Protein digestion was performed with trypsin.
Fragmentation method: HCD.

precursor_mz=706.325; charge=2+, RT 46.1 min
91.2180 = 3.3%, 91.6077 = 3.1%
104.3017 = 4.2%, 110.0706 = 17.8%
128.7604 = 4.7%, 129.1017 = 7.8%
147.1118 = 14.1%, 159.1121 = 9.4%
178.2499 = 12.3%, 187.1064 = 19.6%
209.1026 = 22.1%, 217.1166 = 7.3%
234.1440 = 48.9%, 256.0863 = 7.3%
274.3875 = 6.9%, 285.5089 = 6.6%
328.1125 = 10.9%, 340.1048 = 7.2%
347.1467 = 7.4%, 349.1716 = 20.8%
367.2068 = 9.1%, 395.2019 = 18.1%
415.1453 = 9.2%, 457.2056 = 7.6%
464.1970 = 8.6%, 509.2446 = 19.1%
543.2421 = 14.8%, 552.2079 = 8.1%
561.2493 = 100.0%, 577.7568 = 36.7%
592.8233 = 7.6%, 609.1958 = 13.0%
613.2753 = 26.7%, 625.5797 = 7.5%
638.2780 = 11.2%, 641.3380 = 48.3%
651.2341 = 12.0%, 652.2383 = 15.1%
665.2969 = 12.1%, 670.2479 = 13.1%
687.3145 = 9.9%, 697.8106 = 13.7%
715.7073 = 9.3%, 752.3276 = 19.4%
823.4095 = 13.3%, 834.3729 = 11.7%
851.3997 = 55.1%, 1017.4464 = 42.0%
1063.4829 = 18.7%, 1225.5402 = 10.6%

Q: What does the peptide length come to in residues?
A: Residue count: 13.

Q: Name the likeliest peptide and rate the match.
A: SVAHNENVPDDSK
Estimated confidence: 0.99

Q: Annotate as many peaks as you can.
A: imm(H) = 110.0706; y1-H2O = 129.1017; y1 = 147.1118; a2 = 159.1121; b2 = 187.1064; AH internal = 209.1026; y2-NH3 = 217.1166; y2 = 234.1440; PDD internal = 328.1125; y3 = 349.1716; a4 = 367.2068; b4 = 395.2019; PDDS internal = 415.1453; NENV internal = 457.2056; y4 = 464.1970; b5 = 509.2446; y5-H2O = 543.2421; y5 = 561.2493; y10(2+) = 577.7568; y11(2+) = 613.2753; b6 = 638.2780; precursor-NH3(2+) = 697.8106; b7 = 752.3276; b8-NH3 = 834.3729; b8 = 851.3997; y9 = 1017.4464; b10 = 1063.4829; y11 = 1225.5402